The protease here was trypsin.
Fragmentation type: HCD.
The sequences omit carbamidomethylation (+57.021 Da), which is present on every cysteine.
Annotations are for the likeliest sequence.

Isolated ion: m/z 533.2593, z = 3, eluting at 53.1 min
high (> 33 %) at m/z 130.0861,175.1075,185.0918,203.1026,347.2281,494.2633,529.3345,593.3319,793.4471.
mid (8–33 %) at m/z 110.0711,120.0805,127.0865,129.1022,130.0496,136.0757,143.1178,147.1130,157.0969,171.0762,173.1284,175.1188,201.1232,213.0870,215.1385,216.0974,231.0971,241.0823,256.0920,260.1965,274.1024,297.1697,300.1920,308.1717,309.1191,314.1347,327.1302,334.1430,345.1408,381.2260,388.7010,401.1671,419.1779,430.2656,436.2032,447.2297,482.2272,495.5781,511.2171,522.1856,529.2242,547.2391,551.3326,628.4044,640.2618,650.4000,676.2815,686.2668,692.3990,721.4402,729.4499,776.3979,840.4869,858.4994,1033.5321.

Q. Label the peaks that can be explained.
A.
147.1130,y1
260.1965,y2
347.2281,y3
494.2633,y4
593.3319,y5
297.1697,y5^2+
692.3990,y6
793.4471,y7
203.1026,b2
419.1779,b4
547.2391,b5
676.2815,b6
129.1022,y1-18
130.0861,y1-17
430.2656,y4-64
529.3345,y5-64
628.4044,y6-64
729.4499,y7-64
185.0918,b2-18
314.1347,b3-18
401.1671,b4-18
529.2242,b5-18
175.1075,a2
173.1284,TV-28 internal
201.1232,TV internal
213.0870,TE-18 internal
216.0974,SQ internal
231.0971,TE internal
300.1920,TVV internal
327.1302,ESQ-18 internal
334.1430,VM(ox)S internal
345.1408,ESQ internal
447.2297,TVVM(ox) internal

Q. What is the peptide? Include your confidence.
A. TTESQEETVVM(ox)SLK (prob. 99%)

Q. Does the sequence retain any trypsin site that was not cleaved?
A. None were missed.

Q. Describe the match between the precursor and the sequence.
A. The deviation from the calculated m/z of 533.2590 is +0.5 ppm.